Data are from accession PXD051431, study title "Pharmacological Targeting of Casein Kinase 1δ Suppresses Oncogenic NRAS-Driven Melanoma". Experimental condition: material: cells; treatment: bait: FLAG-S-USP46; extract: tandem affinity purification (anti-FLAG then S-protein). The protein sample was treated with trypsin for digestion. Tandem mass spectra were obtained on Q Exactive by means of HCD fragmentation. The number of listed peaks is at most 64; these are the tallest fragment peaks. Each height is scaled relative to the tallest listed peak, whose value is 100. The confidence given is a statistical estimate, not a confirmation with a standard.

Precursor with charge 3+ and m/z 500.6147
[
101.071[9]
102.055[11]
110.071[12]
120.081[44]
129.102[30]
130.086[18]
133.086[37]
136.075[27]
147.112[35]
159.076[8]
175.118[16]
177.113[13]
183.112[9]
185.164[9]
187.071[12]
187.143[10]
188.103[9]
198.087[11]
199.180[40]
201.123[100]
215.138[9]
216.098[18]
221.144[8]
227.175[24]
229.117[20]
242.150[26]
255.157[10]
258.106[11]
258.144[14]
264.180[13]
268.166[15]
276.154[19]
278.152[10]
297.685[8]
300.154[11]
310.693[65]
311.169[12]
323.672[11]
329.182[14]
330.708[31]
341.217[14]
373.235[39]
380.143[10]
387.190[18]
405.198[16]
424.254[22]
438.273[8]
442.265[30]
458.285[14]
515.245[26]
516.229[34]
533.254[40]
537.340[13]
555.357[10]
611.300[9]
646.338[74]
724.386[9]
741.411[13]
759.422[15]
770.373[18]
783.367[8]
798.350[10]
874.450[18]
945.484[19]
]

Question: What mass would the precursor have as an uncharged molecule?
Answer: Using (m/z − 1.00728) × 3, the mass is 1498.822 Da.

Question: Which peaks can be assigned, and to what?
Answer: 101.071 is immonium Q | 102.055 is immonium E | 129.102 is y1-H2O | 130.086 is y1-NH3 | 147.112 is y1 | 159.076 is AD-CO internal | 187.071 is AD internal | 187.143 is TI-CO internal | 188.103 is NT-CO internal | 198.087 is NT-H2O internal | 199.180 is a2 | 201.123 is DI-CO internal | 215.138 is TI internal | 216.098 is NT internal | 227.175 is b2 | 229.117 is DI internal | 242.150 is LQ internal | 258.106 is QE internal | 258.144 is y2-H2O | 276.154 is y2 | 300.154 is IAD internal | 311.169 is LNT-H2O internal | 323.672 is y5++ | 329.182 is LNT internal | 341.217 is b3 | 387.190 is y3-H2O | 405.198 is y3 | 424.254 is b4-H2O | 442.265 is b4 | 515.245 is y4-H2O | 516.229 is y4-NH3 | 533.254 is y4 | 537.340 is b5-H2O | 646.338 is y5 | 724.386 is b7-NH3 | 741.411 is b7 | 759.422 is y6 | 874.450 is y7 | 945.484 is y8

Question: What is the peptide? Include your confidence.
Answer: LLNTIADILQEEK
Reliability: 0.99

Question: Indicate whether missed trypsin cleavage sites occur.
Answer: No missed sites.

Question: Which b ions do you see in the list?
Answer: b2, b3, b4 and b7.

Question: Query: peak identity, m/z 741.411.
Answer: The peak at m/z 741.411 is assigned to b7, which represents the first 7 residues (LLNTIAD), charge 1+.

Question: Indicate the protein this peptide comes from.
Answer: Ubiquitin carboxyl-terminal hydrolase 46 (USP46, P62068), residues 128 to 140.